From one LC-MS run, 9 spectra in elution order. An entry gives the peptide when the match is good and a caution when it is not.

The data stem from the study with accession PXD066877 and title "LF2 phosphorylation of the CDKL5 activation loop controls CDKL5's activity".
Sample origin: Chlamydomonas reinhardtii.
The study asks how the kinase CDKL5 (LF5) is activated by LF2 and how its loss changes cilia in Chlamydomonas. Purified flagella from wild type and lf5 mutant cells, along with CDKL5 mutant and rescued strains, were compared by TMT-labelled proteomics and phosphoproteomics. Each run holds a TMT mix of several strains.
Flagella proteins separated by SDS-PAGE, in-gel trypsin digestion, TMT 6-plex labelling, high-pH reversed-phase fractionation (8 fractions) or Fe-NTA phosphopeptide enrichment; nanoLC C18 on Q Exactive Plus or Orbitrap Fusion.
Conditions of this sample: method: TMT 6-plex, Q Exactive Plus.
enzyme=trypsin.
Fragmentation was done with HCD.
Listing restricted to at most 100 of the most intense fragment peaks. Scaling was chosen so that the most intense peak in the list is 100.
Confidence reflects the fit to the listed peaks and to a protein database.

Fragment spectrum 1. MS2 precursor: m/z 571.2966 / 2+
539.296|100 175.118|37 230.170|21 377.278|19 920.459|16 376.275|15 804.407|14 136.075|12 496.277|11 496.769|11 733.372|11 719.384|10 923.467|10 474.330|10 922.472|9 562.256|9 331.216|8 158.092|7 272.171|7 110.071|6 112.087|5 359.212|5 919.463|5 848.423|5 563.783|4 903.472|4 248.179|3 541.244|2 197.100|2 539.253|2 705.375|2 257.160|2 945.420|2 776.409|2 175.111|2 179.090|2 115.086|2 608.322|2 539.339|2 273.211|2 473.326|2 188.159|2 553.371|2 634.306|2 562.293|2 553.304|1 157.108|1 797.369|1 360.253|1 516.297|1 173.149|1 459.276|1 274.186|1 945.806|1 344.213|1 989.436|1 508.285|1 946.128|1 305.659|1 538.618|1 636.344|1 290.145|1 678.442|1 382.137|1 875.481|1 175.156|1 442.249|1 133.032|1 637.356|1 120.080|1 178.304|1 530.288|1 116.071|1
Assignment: [TMT6plex]-EM[Oxidation]QYAVR
ID confidence: high
Elemental formula: C46[13C]4H81N12[15N]O15S
Matched intensity: 56%
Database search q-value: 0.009
Source protein: Uncharacterized protein (CHLRE_01g029800v5, A0A2K3E6P4)
Residues: 137-143
Species: Chlamydomonas reinhardtii
Order not shown by the fragments: none
Peak assignments:
175.118: y1
274.186: y2
508.285: y4
636.344: y5
359.212: b1
634.306: b3
797.369: b4
157.108: y1-H2O
158.092: y1-NH3
257.160: y2-NH3
719.384: y6-CH4SO
442.249: b2-CH4SO
733.372: b4-CH4SO
804.407: b5-CH4SO
903.472: b6-CH4SO
331.216: a1
539.296: precursor-CH4SO++
562.293: precursor-H2O++
112.087: immonium R-NH3
136.075: immonium Y
230.170: intact tag

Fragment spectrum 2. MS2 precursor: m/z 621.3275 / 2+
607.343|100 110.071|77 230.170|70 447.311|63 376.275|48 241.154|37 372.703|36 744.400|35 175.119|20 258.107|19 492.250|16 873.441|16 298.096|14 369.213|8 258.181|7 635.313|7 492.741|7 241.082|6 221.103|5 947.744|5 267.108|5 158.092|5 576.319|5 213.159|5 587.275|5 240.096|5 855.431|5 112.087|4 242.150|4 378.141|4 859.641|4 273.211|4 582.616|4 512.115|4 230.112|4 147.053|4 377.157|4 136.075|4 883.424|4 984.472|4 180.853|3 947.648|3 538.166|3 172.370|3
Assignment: unidentified

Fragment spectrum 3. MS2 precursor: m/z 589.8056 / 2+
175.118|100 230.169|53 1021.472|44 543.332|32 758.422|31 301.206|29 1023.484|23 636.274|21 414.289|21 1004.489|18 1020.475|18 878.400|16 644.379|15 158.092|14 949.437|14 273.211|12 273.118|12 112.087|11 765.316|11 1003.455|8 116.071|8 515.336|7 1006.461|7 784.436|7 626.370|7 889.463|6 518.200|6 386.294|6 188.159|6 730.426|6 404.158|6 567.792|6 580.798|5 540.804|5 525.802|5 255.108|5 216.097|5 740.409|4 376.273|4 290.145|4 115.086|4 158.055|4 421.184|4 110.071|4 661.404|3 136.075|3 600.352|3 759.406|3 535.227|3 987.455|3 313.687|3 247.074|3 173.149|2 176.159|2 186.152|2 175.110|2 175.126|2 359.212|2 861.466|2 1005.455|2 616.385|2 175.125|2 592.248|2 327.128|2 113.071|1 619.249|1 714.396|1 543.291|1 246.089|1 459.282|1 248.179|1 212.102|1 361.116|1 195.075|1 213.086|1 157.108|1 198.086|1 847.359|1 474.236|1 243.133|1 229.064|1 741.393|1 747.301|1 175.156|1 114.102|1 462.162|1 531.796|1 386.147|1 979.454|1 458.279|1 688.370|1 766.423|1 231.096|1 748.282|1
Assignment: [TMT6plex]-ALETNMDR
ID confidence: very high
Elemental formula: C45[13C]4H84N13[15N]O17S
Matched intensity: 69%
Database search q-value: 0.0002
Order not shown by the fragments: none
Peak assignments:
175.118: y1
290.145: y2
421.184: y3
535.227: y4
636.274: y5
765.316: y6
878.400: y7
301.206: b1
414.289: b2
543.332: b3
644.379: b4
758.422: b5
889.463: b6
1004.489: b7
157.108: y1-H2O
158.092: y1-NH3
273.118: y2-NH3
404.158: y3-NH3
518.200: y4-NH3
619.249: y5-NH3
747.301: y6-H2O
748.282: y6-NH3
626.370: b4-H2O
740.409: b5-H2O
741.393: b5-NH3
987.455: b7-NH3
273.211: a1
386.294: a2
515.336: a3
616.385: a4
730.426: a5
861.466: a6
580.798: precursor-H2O++
198.086: int. TN-H2O
213.086: int. ET-H2O
216.097: int. TN
231.096: int. ET
243.133: int. LE
246.089: int. NM
247.074: int. MD
361.116: int. NMD
462.162: int. TNMD
112.087: immonium R-NH3
230.169: intact tag

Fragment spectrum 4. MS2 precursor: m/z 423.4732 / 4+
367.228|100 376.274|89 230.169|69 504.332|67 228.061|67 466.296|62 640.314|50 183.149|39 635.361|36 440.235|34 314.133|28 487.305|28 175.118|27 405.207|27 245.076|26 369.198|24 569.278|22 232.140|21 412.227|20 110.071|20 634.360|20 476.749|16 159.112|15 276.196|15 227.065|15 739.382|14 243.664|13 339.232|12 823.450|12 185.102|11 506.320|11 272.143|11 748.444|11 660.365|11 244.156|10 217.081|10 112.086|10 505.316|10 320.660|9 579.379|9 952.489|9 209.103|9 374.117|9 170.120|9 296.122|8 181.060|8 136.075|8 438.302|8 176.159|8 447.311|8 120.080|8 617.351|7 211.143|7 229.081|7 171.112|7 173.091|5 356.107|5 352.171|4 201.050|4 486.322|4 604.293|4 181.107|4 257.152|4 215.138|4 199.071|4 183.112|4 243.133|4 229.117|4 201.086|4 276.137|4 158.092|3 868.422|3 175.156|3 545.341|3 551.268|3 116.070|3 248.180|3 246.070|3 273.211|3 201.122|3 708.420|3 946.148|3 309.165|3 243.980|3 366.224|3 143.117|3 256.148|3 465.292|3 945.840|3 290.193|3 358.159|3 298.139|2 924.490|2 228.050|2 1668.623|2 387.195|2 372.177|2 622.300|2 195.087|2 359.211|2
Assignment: [TMT6plex]-HVIEDEVAEAHGR
ID confidence: very high
Elemental formula: C69[13C]4H116N21[15N]O24
Matched intensity: 45%
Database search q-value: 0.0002
Source protein: Radial spike protein 8 (RSP8, Q27YU6)
Residues: 28-40
Species: Chlamydomonas reinhardtii
Order not shown by the fragments: none
Peak assignments:
175.118: y1
232.140: y2
369.198: y3
185.102: y3++
440.235: y4
569.278: y5
640.314: y6
320.660: y6++
739.382: y7
868.422: y8
367.228: b1
466.296: b2
579.379: b3
290.193: b3++
708.420: b4
823.450: b5
412.227: b5++
952.489: b6
476.749: b6++
158.092: y1-NH3
352.171: y3-NH3
551.268: y5-H2O
276.137: y5-H2O++
622.300: y6-H2O
604.293: y11-H2O++
339.232: a1
438.302: a2
924.490: a6
356.107: int. EDE-H2O
358.159: int. IED
374.117: int. EDE
110.071: immonium H
112.086: immonium R-NH3
230.169: intact tag

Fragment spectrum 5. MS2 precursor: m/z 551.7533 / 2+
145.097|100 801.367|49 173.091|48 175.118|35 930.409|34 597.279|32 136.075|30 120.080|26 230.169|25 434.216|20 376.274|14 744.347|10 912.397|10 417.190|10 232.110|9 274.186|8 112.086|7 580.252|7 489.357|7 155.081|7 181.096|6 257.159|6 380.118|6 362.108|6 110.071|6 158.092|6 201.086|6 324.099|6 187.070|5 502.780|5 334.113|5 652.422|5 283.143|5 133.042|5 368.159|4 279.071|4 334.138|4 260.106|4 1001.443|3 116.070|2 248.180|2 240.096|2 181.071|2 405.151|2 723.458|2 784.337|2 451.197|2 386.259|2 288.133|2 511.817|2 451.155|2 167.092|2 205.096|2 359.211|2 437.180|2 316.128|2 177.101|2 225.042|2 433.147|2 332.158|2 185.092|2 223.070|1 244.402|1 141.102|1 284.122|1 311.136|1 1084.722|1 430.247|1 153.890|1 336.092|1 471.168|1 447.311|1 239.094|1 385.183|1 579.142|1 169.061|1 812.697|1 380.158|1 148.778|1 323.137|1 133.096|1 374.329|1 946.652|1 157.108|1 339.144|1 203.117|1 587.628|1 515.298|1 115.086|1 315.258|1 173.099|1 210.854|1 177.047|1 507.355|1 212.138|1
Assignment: no peptide assigned

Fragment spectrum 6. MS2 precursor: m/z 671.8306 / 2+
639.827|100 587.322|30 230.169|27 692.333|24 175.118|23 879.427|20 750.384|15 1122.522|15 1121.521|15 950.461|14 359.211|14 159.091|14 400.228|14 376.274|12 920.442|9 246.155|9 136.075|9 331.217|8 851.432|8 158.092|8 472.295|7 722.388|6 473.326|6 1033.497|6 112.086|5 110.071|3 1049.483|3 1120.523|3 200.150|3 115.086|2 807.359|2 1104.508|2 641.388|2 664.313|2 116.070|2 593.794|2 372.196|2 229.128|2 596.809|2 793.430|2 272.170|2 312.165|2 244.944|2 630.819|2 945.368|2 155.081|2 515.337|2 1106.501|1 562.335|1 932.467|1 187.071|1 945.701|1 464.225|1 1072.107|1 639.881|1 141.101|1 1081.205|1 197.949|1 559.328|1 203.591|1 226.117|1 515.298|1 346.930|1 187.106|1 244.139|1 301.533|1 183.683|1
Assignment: [TMT6plex]-ELDYEAM[Oxidation]AR
ID confidence: high
Elemental formula: C54[13C]4H92N13[15N]O20S
Matched intensity: 74%
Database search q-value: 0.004
Source protein: Bardet-Biedl syndrome 9 (CHLRE_04g219700v5, A0A2K3DU50)
Residues: 418-426
Species: Chlamydomonas reinhardtii
Order not shown by the fragments: none
Peak assignments:
175.118: y1
246.155: y2
464.225: y4
359.211: b1
472.295: b2
587.322: b3
750.384: b4
879.427: b5
950.461: b6
158.092: y1-NH3
229.128: y2-NH3
400.228: y4-CH4SO
692.333: y6-CH4SO
807.359: y7-CH4SO
920.442: y8-CH4SO
1033.497: b7-CH4SO
331.217: a1
559.328: a3
722.388: a4
851.432: a5
639.827: precursor-CH4SO++
112.086: immonium R-NH3
136.075: immonium Y
230.169: intact tag

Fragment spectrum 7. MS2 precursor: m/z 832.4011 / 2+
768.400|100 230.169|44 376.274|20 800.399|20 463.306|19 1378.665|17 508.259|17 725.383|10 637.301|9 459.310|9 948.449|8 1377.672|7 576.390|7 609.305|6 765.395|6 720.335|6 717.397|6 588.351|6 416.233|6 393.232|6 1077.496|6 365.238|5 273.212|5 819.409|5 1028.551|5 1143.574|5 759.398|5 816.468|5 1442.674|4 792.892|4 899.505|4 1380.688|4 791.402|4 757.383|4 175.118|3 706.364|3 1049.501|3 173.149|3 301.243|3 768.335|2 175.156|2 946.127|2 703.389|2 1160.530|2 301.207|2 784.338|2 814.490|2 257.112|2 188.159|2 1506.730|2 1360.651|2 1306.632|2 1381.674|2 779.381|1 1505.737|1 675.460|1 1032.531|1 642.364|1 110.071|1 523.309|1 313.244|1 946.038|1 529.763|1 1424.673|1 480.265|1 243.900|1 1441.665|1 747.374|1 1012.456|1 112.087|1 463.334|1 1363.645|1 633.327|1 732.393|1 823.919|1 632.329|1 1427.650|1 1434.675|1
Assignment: [TMT6plex]-YDEM[Oxidation]VEEM[Oxidation]K[TMT6plex]
ID confidence: high
Elemental formula: C65[13C]8H116N12[15N]2O25S2
Matched intensity: 39%
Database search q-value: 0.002
Source protein: 14-3-3-like protein (P52908)
Residues: 21-29
Species: Chlamydomonas reinhardtii
Order not shown by the fragments: V5-E6
Peak assignments:
376.274: y1
523.309: y2
393.232: b1
508.259: b2
637.301: b3
784.338: b4
1012.456: b6
459.310: y2-CH4SO
588.351: y3-CH4SO
717.397: y4-CH4SO
816.468: y5-CH4SO
720.335: b4-CH4SO
819.409: b5-CH4SO
948.449: b6-CH4SO
1077.496: b7-CH4SO
365.238: a1
480.265: a2
609.305: a3
800.399: precursor-CH4SO++
230.169: intact tag

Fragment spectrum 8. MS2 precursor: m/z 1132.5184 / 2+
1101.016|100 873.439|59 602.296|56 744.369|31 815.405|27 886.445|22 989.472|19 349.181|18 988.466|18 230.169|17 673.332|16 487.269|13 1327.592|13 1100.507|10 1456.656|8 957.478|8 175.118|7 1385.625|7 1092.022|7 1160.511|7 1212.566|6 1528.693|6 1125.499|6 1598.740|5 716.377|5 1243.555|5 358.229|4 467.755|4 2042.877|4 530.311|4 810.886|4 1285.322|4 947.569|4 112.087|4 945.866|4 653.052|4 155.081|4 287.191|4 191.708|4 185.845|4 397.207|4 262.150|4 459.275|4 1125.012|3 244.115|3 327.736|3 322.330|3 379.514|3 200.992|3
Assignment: [TMT6plex]-GAEDAAAAAM[Oxidation]GDDAGPGIESSR
ID confidence: very high
Elemental formula: C87[13C]4H147N26[15N]O38S
Matched intensity: 70%
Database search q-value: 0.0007
Source protein: Dynein axonemal intermediate chain 4 (BOP5, Q5XPS1)
Residues: 161-182
Species: Chlamydomonas reinhardtii
Order not shown by the fragments: G11-D12, A14-E19
Peak assignments:
175.118: y1
262.150: y2
349.181: y3
873.439: y9
988.466: y10
1160.511: y12
287.191: b1
358.229: b2
487.269: b3
602.296: b4
673.332: b5
744.369: b6
815.405: b7
886.445: b8
957.478: b9
1243.555: y13-CH4SO
1385.625: y15-CH4SO
1456.656: y16-CH4SO
1598.740: y18-CH4SO
1212.566: b12-CH4SO
1327.592: b13-CH4SO
459.275: a3
716.377: a6
1100.507: precursor-CH4SO++
155.081: int. GP
397.207: int. PGIE
112.087: immonium R-NH3
230.169: intact tag
989.472: y10 isotope

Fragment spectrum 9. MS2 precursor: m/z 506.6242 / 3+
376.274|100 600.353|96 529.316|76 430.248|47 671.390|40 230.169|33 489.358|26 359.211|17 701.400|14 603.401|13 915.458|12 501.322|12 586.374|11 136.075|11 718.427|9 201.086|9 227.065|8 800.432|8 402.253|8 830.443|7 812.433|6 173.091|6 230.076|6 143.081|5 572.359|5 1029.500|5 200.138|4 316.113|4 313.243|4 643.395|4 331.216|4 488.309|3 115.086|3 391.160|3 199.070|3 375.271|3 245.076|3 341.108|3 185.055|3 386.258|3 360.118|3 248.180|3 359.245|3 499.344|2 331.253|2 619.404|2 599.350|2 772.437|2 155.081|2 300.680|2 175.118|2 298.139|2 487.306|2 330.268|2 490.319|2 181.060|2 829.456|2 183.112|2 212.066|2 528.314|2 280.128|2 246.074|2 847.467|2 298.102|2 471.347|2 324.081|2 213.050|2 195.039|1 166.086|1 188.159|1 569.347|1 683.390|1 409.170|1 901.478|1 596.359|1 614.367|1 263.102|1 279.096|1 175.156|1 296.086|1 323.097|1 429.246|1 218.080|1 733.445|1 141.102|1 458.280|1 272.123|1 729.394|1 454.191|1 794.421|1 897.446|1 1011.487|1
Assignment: [TMT6plex]-EAVAAEDNLK[TMT6plex]
ID confidence: very high
Elemental formula: C60[13C]8H114N14[15N]2O22
Matched intensity: 84%
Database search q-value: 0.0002
Source protein: Dynein-1-beta heavy chain, flagellar inner arm I1 complex (DHC10, Q9MBF8)
Residues: 287-296
Species: Chlamydomonas reinhardtii
Order not shown by the fragments: none
Peak assignments:
376.274: y1
489.358: y2
603.401: y3
718.427: y4
847.467: y5
359.211: b1
430.248: b2
529.316: b3
600.353: b4
671.390: b5
800.432: b6
915.458: b7
1029.500: b8
359.245: y1-NH3
471.347: y2-H2O
586.374: y3-NH3
701.400: y4-NH3
829.456: y5-H2O
830.443: y5-NH3
901.478: y6-NH3
897.446: b7-H2O
1011.487: b8-H2O
331.216: a1
402.253: a2
501.322: a3
572.359: a4
643.395: a5
772.437: a6
115.086: int. AA-CO
143.081: int. AA
173.091: int. AE-CO
201.086: int. AE
227.065: int. ED-H2O
230.076: int. DN
245.076: int. ED
272.123: int. AAE
298.102: int. AED-H2O
316.113: int. AED
230.169: intact tag